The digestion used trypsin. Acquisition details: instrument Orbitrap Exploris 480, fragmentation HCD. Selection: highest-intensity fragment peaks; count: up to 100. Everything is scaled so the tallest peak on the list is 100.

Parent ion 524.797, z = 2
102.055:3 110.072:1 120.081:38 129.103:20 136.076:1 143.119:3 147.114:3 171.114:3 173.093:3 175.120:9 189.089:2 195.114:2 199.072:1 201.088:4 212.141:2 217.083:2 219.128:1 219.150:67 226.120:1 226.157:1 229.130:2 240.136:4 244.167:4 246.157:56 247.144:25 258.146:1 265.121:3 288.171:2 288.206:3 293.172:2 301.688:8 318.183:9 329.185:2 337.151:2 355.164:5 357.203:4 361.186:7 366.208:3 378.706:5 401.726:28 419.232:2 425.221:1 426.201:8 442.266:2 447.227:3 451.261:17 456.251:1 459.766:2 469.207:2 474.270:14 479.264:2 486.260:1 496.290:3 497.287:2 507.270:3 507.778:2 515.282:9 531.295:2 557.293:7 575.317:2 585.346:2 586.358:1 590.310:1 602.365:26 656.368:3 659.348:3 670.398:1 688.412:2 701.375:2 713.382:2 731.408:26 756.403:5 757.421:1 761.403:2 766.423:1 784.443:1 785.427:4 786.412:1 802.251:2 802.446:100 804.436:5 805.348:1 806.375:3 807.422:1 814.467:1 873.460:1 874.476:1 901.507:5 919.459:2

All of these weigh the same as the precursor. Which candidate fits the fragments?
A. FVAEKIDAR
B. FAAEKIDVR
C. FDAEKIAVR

Option A. Number of matched b and y ions: 18 for A, 4 for B and 4 for C.

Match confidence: near certain
Peaks accounted for:
102.06 imm E
120.08 imm F
143.12 int VA-CO
171.11 int VA
173.09 int AE-CO
175.12 y1
201.09 int AE
219.15 a2
229.13 y2-NH3
240.14 int EK-H2O
246.16 y2
247.14 b2
258.15 int EK
293.17 y5-NH3^2
301.69 y5^2
318.18 b3
329.19 int AEK
357.20 y6-H2O^2
361.19 y3
366.21 y6^2
401.73 y7^2
419.23 a4
442.27 int AEKI
447.23 b4
451.26 y8^2
474.27 y4
486.26 int EKID
575.32 b5
602.37 y5
670.40 b6-H2O
688.41 b6
731.41 y6
784.44 y7-H2O
785.43 b7-H2O
786.41 b7-NH3
802.45 y7
874.48 b8
901.51 y8